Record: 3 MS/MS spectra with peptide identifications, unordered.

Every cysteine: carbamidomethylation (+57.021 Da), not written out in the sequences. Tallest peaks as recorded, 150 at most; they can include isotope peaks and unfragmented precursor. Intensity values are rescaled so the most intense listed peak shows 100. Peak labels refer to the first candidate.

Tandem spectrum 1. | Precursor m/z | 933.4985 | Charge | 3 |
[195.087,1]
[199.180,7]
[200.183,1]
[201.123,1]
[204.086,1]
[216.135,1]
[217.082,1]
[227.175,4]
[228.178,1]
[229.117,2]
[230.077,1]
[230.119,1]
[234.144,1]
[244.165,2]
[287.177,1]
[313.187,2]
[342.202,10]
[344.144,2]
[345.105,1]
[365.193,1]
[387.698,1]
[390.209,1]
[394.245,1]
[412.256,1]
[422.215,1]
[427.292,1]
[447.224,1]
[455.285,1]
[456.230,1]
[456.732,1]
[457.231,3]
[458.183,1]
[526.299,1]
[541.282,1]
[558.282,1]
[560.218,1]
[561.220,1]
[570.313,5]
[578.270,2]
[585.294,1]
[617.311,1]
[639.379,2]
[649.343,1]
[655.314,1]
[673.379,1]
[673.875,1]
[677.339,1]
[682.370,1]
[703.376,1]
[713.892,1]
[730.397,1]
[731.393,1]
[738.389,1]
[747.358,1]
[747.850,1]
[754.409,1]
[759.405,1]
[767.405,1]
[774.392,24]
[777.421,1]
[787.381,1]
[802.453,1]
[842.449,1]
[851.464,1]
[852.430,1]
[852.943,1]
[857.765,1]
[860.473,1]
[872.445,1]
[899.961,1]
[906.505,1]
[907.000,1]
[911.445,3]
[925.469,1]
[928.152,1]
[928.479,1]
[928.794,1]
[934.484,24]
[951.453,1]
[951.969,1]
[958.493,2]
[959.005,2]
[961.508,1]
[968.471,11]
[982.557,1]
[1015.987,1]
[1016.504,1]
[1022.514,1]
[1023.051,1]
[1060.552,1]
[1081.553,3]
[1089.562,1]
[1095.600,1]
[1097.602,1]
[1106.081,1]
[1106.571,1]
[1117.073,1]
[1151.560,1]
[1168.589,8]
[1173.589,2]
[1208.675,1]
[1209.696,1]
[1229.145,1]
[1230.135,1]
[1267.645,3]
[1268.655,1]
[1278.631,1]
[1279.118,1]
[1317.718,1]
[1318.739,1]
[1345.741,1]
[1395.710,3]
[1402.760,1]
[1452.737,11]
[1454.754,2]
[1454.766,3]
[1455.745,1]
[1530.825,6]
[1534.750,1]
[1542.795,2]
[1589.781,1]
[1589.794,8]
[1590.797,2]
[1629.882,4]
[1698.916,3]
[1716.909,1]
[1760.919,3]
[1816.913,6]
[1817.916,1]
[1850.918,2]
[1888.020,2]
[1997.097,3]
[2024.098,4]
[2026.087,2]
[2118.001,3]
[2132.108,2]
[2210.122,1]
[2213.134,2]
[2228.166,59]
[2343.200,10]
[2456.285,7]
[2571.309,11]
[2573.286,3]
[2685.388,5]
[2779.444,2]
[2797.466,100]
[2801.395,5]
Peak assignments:
mz,ion
2797.466,parent
2228.166,y23
774.392,y8
968.471,y10
2571.309,y26
1452.737,y16
2343.200,y24
342.202,b3
1589.794,y17
1168.589,y12
199.180,a2
2456.285,y25
1816.913,y19
1530.825,b15
570.313,b5
227.175,b2
2024.098,b20
1629.882,b16
911.445,y9
1267.645,y13
457.231,LDLD internal
1081.553,y11
1698.916,b17-H2O
1395.710,y15
344.144,DLD internal
578.270,y6
2026.087,y21-H2O
958.493,y20^2+
229.117,LD internal
1590.797,y17 isotope
313.187,PSK internal
639.379,PSKVNI internal
1716.909,b17
907.000,b18-NH3^2+
390.209,y4
1208.675,b11
201.123,SI internal
1106.081,y23-NH3^2+
427.292,a4
1402.760,b13
1345.741,b12
1268.655,y13 isotope
195.087,HG internal
456.732,y9^2+ isotope
455.285,b4
200.183,a2 isotope
899.961,y19-H2O^2+
387.698,y8^2+
951.453,y10-NH3
906.505,b18-H2O^2+
1095.600,b10
730.397,b14^2+
526.299,PSKVN internal
456.230,y9^2+
673.875,b12^2+ isotope
1151.560,y12-NH3
673.379,b12^2+
1817.916,y19 isotope
412.256,PSKV internal
677.339,y7
541.282,y11^2+
228.178,b2 isotope
422.215,NIHG internal
216.135,SK internal
447.224,y9-H2O^2+
230.119,LD internal isotope
365.193,NIH internal
Ranking:
#1 ILDLDPSKVNIHGGAVSIGHPVGMSGAR as its M+1 isotope (very high, 99%)
Chemical formula: C121H201N37O37S; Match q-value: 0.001; Protein match: acetyl-CoA C-acetyltransferase (NEMVEDRAFT_v1g239738, A7RPB4)

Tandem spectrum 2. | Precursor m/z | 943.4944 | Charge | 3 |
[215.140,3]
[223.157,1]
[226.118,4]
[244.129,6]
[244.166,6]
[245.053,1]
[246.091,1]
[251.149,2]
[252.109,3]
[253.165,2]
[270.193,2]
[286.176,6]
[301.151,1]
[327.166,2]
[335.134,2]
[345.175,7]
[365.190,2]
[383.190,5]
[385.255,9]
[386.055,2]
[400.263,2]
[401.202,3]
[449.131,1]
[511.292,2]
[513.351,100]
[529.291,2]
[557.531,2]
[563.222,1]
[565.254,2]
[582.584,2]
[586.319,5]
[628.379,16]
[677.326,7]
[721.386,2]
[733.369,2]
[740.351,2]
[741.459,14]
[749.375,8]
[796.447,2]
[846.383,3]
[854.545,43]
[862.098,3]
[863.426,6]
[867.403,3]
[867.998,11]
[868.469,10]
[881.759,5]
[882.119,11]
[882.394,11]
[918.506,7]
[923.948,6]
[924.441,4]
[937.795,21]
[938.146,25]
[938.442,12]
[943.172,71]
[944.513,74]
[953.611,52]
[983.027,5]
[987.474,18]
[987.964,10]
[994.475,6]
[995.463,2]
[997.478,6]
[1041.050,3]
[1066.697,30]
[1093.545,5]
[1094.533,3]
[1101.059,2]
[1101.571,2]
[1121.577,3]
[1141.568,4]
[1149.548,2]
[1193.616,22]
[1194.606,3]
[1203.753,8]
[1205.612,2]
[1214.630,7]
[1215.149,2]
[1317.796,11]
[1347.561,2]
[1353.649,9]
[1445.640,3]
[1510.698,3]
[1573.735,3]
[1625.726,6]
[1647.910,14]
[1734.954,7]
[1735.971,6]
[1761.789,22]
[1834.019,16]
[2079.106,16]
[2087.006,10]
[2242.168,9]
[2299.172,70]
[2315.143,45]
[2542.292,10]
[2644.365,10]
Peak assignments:
mz,ion
513.351,y4
2299.172,y21
953.611,y8
2315.143,b22
854.545,y7
1066.697,y9
1761.789,b17
987.474,b19^2+
628.379,y5
2079.106,y19
1834.019,y17
1647.910,y15
741.459,y6
1317.796,y11
2542.292,y23
2087.006,b20
2242.168,y20
749.375,b7
1203.753,y10
1214.630,b23^2+
345.175,TDK internal
1734.954,y16
1735.971,y16 isotope
994.475,b9
244.129,DK internal
244.166,y2
863.426,b8
286.176,b3
983.027,y18^2+
1093.545,b10
586.319,b6
383.190,b4-H2O
1141.568,y21-NH3^2+
1510.698,b15
401.202,b4
1121.577,y20^2+
846.383,b8-NH3
215.140,LT internal
252.109,NH internal
365.190,NHL internal
529.291,b5
1149.548,b22-NH3^2+
1205.612,b23-H2O^2+
327.166,TDK-H2O internal
400.263,y3
270.193,LR internal
335.134,GYN internal
511.292,b5-H2O
251.149,HL internal
721.386,a7
223.157,HL-CO internal
301.151,DKG internal
246.091,NM internal
Ranking:
#1 ALTDKGYNMVSGGTDNHLVLLDLRPK as its M+1 isotope (very high, 99%)
Chemical formula: C123H203N35O39S; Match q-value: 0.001; Protein match: glycine hydroxymethyltransferase (NEMVEDRAFT_v1g184037, A7S060)

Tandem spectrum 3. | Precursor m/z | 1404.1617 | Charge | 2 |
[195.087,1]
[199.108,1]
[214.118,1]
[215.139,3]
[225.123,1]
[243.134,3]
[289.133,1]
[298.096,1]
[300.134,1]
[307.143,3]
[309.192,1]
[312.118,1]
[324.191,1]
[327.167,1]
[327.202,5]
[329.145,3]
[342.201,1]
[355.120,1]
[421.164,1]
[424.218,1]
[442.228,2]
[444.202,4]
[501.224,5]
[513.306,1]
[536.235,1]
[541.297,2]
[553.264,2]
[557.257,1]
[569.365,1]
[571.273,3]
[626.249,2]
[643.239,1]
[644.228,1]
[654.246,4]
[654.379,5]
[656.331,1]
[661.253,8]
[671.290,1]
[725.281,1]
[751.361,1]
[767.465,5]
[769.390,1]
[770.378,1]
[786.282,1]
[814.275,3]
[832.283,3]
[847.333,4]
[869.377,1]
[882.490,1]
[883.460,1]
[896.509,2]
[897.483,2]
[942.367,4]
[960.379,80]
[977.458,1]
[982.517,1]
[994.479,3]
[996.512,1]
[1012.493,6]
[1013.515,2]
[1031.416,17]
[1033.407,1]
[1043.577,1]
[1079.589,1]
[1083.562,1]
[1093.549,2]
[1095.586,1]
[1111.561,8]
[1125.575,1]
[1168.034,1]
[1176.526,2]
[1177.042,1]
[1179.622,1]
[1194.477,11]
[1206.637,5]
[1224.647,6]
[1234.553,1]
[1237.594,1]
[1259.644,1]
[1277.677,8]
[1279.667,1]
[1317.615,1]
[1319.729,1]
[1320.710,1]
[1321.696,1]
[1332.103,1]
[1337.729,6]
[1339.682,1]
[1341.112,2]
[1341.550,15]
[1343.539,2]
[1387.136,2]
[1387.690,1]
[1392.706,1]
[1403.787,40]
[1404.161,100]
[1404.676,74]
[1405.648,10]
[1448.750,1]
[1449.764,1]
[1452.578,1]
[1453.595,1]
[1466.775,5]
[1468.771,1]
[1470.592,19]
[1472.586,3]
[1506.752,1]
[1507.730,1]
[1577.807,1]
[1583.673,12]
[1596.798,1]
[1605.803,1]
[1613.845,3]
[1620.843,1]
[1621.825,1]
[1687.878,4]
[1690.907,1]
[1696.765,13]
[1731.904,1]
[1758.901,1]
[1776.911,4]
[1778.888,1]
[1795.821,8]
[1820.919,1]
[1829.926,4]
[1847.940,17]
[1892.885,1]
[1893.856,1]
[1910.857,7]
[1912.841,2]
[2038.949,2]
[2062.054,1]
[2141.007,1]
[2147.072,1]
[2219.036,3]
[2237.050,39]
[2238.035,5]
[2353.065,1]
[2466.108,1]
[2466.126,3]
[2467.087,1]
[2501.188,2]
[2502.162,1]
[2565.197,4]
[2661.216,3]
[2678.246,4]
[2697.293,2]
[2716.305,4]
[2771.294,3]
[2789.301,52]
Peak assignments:
mz,ion
1404.161,parent^2+
960.379,y7
2237.050,y18
1470.592,y11
1847.940,b16
1031.416,y8
1341.550,y10
1696.765,y13
1583.673,y12
1194.477,y9
661.253,y5
1795.821,y14
1111.561,b10
1910.857,y15
1337.729,b12
1224.647,b11
1012.493,b9
654.379,PTKDVL internal
501.224,y4
1466.775,b13
1206.637,b11-H2O
327.202,IVN internal
2238.035,y18 isotope
2565.197,y21
654.246,P[+15.9949]WCGH internal
1829.926,b16-H2O
847.333,y6
444.202,y3
1776.911,b15
814.275,P[+15.9949]WCGHC internal
2466.126,y20
307.143,y2
994.479,b9-H2O
2219.036,y18-H2O
2661.216,b22
329.145,VND internal
243.134,b2
1613.845,b14
571.273,b5
215.139,a2
442.228,IVND internal
553.264,b5-H2O
2501.188,b21
2038.949,y16
541.297,PTKDV internal
1093.549,b10-H2O
1452.578,y11-H2O
1083.562,a10
298.096,HC internal
1319.729,b12-H2O
355.120,CGH internal
214.118,VN internal
324.191,b3-H2O
1449.764,b13-H2O isotope
751.361,b7-H2O
1320.710,b12-NH3
199.108,PT internal
342.201,b3
1448.750,b13-H2O
1168.034,y19-NH3^2+
300.134,P[+15.9949]W internal
225.123,b2-H2O
1596.798,b14-NH3
644.228,y5-NH3
2147.072,b18
1758.901,b15-H2O
195.087,GH internal
289.133,y2-H2O
Ranking:
#1 EIVNDPTKDVLIEFYAP[+15.9949]WCGHCK (high, 90%)
Chemical formula: C126H187N31O38S2; Protein match: Protein disulfide-isomerase (NEMVEDRAFT_v1g218982, A7SXD7)

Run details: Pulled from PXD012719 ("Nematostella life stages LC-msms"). In terms of species, the sample is from Nematostella vectensis. Cleavage enzyme: trypsin. Measurements were performed with Q Exactive as the instrument. These are deconvoluted peaks, so an ion of higher charge, the precursor included, can appear at its 1+ m/z.